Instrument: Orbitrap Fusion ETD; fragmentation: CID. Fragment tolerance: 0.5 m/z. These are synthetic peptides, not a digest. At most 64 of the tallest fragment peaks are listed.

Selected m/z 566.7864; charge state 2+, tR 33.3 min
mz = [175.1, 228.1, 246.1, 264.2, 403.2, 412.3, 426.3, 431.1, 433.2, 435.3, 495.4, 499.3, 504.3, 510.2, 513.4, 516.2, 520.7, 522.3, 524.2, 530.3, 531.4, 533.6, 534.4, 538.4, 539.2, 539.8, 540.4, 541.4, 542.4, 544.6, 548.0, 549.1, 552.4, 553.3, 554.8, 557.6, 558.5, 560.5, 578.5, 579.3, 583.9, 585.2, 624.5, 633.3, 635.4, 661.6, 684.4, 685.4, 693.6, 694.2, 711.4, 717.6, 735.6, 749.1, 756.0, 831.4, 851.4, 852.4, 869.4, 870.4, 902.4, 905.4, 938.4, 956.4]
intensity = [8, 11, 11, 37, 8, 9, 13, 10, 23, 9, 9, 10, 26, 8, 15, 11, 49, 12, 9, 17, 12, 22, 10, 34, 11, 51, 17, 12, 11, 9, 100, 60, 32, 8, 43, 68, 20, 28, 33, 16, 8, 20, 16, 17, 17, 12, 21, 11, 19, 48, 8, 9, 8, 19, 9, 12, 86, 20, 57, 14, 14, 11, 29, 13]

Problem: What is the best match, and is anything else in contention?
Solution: ETAFVHAISSA, probability 99%

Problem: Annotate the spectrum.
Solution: b5 at 548.0, b8-H2O at 851.4, prec-H2O^2 at 557.6, b8 at 869.4, y3 at 264.2, b9-H2O at 938.4, y7 at 684.4, y6 at 585.2, b8-H2O M+1 at 852.4, b5-H2O at 530.3, b8 M+1 at 870.4, y9 at 902.4, b9 at 956.4, y8 at 831.4, y3-H2O at 246.1, b4-H2O at 431.1

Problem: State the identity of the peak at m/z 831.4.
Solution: The peak at m/z 831.4 belongs to y8, i.e. the last 8 residues (FVHAISSA), charge 1+.

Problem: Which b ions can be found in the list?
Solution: b5, b8 and b9.

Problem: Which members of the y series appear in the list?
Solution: y3, y6, y7, y8 and y9.